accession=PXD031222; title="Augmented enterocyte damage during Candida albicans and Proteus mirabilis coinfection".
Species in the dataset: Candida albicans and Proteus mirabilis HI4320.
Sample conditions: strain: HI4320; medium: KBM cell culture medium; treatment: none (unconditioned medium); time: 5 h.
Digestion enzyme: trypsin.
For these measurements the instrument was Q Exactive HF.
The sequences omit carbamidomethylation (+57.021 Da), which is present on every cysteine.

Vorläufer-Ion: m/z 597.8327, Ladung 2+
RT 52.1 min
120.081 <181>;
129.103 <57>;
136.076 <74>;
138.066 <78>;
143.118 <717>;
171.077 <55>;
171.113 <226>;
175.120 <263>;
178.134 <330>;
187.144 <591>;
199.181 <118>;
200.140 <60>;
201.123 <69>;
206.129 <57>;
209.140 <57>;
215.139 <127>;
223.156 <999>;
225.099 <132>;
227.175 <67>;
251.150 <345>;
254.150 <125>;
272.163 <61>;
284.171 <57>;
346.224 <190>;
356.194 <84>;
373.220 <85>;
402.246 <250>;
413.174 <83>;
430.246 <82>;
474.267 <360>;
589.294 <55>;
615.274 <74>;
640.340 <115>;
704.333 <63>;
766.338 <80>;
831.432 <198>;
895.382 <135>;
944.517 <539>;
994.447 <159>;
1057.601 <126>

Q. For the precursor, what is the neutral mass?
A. The expression (m/z − 1.00728) × 2 evaluates to 1193.651 Da.

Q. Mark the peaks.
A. 223.156 a2, 944.517 y8, 251.150 b2, 175.120 y1, 402.246 y3, 831.432 y7, 346.224 b3-H2O, 1057.601 y9

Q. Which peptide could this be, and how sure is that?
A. HIISINDLNR [0.99]

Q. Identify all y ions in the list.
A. y1, y3, y7, y8 and y9.

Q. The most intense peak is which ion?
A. At m/z 223.156 the ion is a2, which denotes the first 2 residues (HI), charge 1+, minus CO.

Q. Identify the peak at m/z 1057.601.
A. The identity of the m/z 1057.601 peak is y9: the last 9 residues (IISINDLNR), charge 1+.

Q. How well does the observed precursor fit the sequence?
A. theoretical_mz=597.8331; error=-0.7 ppm.